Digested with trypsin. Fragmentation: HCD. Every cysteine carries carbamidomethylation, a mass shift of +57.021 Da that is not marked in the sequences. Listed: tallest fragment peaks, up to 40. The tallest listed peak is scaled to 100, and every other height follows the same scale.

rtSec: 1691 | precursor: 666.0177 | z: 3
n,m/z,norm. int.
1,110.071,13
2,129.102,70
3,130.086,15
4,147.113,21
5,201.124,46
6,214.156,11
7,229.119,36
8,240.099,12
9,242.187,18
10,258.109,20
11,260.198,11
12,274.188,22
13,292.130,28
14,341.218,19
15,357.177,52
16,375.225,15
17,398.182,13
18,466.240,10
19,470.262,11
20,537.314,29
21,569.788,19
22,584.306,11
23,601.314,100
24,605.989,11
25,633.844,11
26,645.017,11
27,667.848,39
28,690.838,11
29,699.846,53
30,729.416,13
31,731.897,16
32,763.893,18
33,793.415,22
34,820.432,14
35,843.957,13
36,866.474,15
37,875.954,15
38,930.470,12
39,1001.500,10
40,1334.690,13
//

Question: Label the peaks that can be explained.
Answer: 110.071 = imm H, 129.102 = y1-H2O, 130.086 = y1-NH3, 147.113 = y1, 201.124 = a2, 229.119 = b2, 240.099 = internal EQ-H2O, 242.187 = y2-H2O, 258.109 = internal EQ, 260.198 = y2, 357.177 = b3, 398.182 = internal PYH, 466.240 = internal AHKE, 470.262 = b4, 569.788 = y9++, 667.848 = y11-CH4SO++, 690.838 = y11-H2O++, 699.846 = y11++, 729.416 = y6-CH4SO, 731.897 = y12-CH4SO++, 763.893 = y12++, 793.415 = y6, 820.432 = y13++, 866.474 = y7-CH4SO, 875.954 = y14-NH3++, 930.470 = y7, 1001.500 = y8, 1334.690 = y11-CH4SO

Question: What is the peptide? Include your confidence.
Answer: VEQLKPYHAHKEEM(ox)IK
Confidence in the match: confident, 99%

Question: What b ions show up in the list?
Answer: b2, b3 and b4.

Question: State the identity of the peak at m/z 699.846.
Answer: The signal at m/z 699.846 corresponds to y11++, namely the last 11 residues (PYHAHKEEMIK), charge 2+.